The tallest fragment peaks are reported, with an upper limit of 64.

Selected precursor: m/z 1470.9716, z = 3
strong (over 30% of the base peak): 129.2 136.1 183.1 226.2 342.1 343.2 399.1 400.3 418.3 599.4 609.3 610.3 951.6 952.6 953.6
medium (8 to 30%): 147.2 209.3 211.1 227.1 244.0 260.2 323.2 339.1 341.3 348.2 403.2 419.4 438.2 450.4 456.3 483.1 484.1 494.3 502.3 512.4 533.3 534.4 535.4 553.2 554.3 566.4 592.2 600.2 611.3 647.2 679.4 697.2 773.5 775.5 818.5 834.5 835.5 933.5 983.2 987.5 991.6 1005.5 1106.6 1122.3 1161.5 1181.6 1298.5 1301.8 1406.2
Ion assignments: none made
Call: no reliable match

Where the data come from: This one is from Mus musculus. Mass spectrometer: Orbitrap Fusion Lumos. Fragment m/z values are accurate only to about 0.5.